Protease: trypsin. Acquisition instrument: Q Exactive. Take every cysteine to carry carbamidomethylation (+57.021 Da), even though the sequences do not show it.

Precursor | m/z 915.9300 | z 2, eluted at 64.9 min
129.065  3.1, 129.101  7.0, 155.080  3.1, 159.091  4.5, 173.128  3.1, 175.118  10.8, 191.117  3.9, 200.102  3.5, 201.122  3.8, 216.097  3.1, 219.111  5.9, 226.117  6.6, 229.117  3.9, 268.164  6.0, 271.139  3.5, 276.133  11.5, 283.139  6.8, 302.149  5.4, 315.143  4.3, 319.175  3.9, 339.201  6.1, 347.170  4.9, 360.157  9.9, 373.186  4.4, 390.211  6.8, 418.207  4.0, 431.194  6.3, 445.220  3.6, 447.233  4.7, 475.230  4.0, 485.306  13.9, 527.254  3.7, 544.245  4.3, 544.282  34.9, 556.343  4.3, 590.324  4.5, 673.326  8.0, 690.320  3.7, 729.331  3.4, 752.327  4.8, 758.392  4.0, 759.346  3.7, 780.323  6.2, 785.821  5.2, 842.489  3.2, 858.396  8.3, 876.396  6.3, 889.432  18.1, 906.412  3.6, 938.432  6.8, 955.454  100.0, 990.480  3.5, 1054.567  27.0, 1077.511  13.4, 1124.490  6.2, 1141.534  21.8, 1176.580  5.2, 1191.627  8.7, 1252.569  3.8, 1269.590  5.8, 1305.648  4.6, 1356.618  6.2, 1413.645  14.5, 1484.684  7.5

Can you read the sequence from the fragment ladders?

The precursor sits at m/z 915.9300 with charge 2+, so the neutral mass is 1829.845 Da.

From a start of water plus a proton (19.018), the y ions read from the C-terminal end:
y1 175.118: +156.100 = R
y3 390.211: +215.093 = a mass that would fit N + T, or Q + S
y4 447.233: +57.022 = G
y5 544.282: +97.049 = P
y6 673.326: +129.044 = E
y8 858.396: +185.070 = a mass that would fit A + N, or G + Q
y9 955.454: +97.058 = P
y10 1141.534: +186.080 = W
y11 1269.590: +128.056 = Q
y12 1356.618: +87.028 = S
y13 1413.645: +57.027 = G
y14 1484.684: +71.039 = A
Gap between the last y ion and the whole peptide (MH+): 346.17 = unidentified residues

b-ion series, N-terminus onward, starting at 1.007 (a proton):
b2 219.111: +218.104 = a mass that would fit A + F
b3 276.133: +57.022 = G
b4 347.170: +71.037 = A
b5 418.207: +71.037 = A
b6 475.230: +57.023 = G
b8 690.320: +215.090 = a mass that would fit N + T, or Q + S
b9 876.396: +186.076 = W

These steps get as far as {218.104}GAAGSQWP{185.070}EPG{215.093}R, leaving the gaps open.

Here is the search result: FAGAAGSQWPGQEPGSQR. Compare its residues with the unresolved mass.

The gap of 218.104 is FA, calculated 218.106.
The gap of 185.070 is GQ, calculated 185.080.
The gap of 215.093 is SQ, calculated 215.091.
Peptide mass: 1829.845 Da (calculated).

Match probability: 99%
Ion assignments:
- y1+, 175.118
- y3+, 390.211
- y4+, 447.233
- y5+, 544.282
- y6+, 673.326
- y8+, 858.396
- y9+, 955.454
- y10+, 1141.534
- y11+, 1269.590
- y12+, 1356.618
- y13+, 1413.645
- y14+, 1484.684
- b2+, 219.111
- b3+, 276.133
- b4+, 347.170
- b5+, 418.207
- b6+, 475.230
- b8+, 690.320
- b9+, 876.396
- y3-NH3+, 373.186
- y5-NH3+, 527.254
- y9-NH3+, 938.432
- y11-NH3+, 1252.569
- b7-H2O+, 544.245
- a2+, 191.117
- a4+, 319.175
- int AG, 129.065
- int PG, 155.080
- int AGA, 200.102
- int SQ, 216.097
- int AGAA, 271.139
- int PGQ, 283.139
- int QW, 315.143
- W immonium, 159.091